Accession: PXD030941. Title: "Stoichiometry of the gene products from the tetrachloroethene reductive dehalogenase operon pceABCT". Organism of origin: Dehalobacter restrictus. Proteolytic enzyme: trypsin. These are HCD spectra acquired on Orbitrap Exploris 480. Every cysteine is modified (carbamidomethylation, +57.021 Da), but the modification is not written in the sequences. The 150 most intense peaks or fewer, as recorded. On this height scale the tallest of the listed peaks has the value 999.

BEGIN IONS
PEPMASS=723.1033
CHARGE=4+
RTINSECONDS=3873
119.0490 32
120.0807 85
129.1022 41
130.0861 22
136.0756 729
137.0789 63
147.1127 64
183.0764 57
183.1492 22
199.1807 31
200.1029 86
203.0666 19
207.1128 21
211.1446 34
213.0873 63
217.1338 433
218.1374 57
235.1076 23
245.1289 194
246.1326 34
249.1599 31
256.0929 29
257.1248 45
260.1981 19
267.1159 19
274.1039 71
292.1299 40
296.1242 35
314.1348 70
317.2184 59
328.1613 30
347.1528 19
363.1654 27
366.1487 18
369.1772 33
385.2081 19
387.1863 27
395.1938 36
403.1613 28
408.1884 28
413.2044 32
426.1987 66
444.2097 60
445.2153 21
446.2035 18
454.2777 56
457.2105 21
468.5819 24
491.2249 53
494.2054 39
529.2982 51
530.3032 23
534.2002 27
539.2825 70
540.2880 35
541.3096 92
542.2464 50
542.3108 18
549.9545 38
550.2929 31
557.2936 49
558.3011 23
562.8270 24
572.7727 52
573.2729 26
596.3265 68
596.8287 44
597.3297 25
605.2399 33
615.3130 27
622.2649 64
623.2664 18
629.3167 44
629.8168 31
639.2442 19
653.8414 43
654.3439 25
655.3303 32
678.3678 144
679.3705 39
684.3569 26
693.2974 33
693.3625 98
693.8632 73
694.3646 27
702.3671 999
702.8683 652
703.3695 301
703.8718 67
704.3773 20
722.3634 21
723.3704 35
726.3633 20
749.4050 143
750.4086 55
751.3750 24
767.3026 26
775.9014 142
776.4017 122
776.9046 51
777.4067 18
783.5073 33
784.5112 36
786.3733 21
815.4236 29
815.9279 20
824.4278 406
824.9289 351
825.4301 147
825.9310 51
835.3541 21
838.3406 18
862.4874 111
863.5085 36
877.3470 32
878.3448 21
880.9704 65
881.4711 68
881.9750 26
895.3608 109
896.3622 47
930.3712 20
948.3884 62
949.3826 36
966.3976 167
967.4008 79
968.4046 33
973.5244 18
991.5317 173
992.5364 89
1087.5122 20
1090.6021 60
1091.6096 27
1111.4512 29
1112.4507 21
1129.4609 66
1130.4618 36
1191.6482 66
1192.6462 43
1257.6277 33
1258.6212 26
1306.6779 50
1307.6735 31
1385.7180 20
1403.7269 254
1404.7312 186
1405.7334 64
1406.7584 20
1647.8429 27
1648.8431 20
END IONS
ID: AQGAYMASDAYLPFPDTVELAHSHGIK
ID confidence: confident
Close rivals: nothing close
Mods: none
Elemental formula: C130H193N33O40S
Monoisotopic mass: 2888.3803 Da
Matched intensity: 86%
Backbone bonds with an ion: 24 of 26
From protein: Bifunctional purine biosynthesis protein PurH (purH, A0A857DFQ9)
Position in protein: 453-479
Measured neutral mass: 2888.384 Da
Peak assignments:
| m/z | ion |
|---|---|
| 147.1127 | y1+ |
| 260.1981 | y2+ |
| 317.2184 | y3+ |
| 454.2777 | y4+ |
| 541.3096 | y5+ |
| 678.3678 | y6+ |
| 749.4050 | y7+ |
| 862.4874 | y8+ |
| 991.5317 | y9+ |
| 1090.6021 | y10+ |
| 1191.6482 | y11+ |
| 596.3265 | y11++ |
| 1306.6779 | y12+ |
| 653.8414 | y12++ |
| 1403.7269 | y13+ |
| 702.3671 | y13++ |
| 468.5819 | y13+++ |
| 775.9014 | y14++ |
| 1647.8429 | y15+ |
| 824.4278 | y15++ |
| 549.9545 | y15+++ |
| 880.9704 | y16++ |
| 200.1029 | b2+ |
| 257.1248 | b3+ |
| 328.1613 | b4+ |
| 491.2249 | b5+ |
| 622.2649 | b6+ |
| 693.2974 | b7+ |
| 895.3608 | b9+ |
| 966.3976 | b10+ |
| 1129.4609 | b11+ |
| 129.1022 | y1-H2O+ |
| 130.0861 | y1-NH3+ |
| 973.5244 | y9-H2O+ |
| 1385.7180 | y13-H2O+ |
| 693.3625 | y13-H2O++ |
| 815.4236 | y15-H2O++ |
| 183.0764 | b2-NH3+ |
| 605.2399 | b6-NH3+ |
| 877.3470 | b9-H2O+ |
| 948.3884 | b10-H2O+ |
| 1111.4512 | b11-H2O+ |
| 183.1492 | internal-LP-CO |
| 203.0666 | internal-SD |
| 207.1128 | internal-AY-CO |
| 211.1446 | internal-LP |
| 213.0873 | internal-PD |
| 217.1338 | internal-PF-CO |
| 235.1076 | internal-AY |
| 245.1289 | internal-PF |
| 256.0929 | internal-ASD-H2O |
| 274.1039 | internal-ASD |
| 292.1299 | internal-GAY |
| 296.1242 | internal-PDT-H2O |
| 314.1348 | internal-PDT |
| 366.1487 | internal-AYM |
| 413.2044 | internal-PDTV |
| 457.2105 | internal-PFPD |
| 542.2464 | internal-PDTVE |
| 655.3303 | internal-PDTVEL |
| 120.0807 | imm(F) |
| 136.0756 | imm(Y) |
| 137.0789 | imm(Y) isotope |
| 218.1374 | internal-PF-CO isotope |
| 246.1326 | internal-PF isotope |
| 542.3108 | y5+ isotope |
| 550.2929 | y15+++ isotope |
| 596.8287 | y11++ isotope |
| 597.3297 | y11++ 2nd isotope |
| 623.2664 | b6+ isotope |
| 654.3439 | y12++ isotope |
| 679.3705 | y6+ isotope |
| 693.8632 | y13-H2O++ isotope |
| 694.3646 | y13-H2O++ 2nd isotope |
| 702.8683 | y13++ isotope |
| 703.3695 | y13++ 2nd isotope |
| 703.8718 | y13++ 3rd isotope |
| 750.4086 | y7+ isotope |
| 776.4017 | y14++ isotope |
| 776.9046 | y14++ 2nd isotope |
| 777.4067 | y14++ 3rd isotope |
| 815.9279 | y15-H2O++ isotope |
| 824.9289 | y15++ isotope |
| 825.4301 | y15++ 2nd isotope |
| 825.9310 | y15++ 3rd isotope |
| 878.3448 | b9-H2O+ isotope |
| 881.4711 | y16++ isotope |
| 881.9750 | y16++ 2nd isotope |
| 896.3622 | b9+ isotope |
| 967.4008 | b10+ isotope |
| 968.4046 | b10+ 2nd isotope |
| 992.5364 | y9+ isotope |
| 1091.6096 | y10+ isotope |
| 1112.4507 | b11-H2O+ isotope |
| 1130.4618 | b11+ isotope |
| 1192.6462 | y11+ isotope |
| 1307.6735 | y12+ isotope |
| 1404.7312 | y13+ isotope |
| 1405.7334 | y13+ 2nd isotope |
| 1648.8431 | y15+ isotope |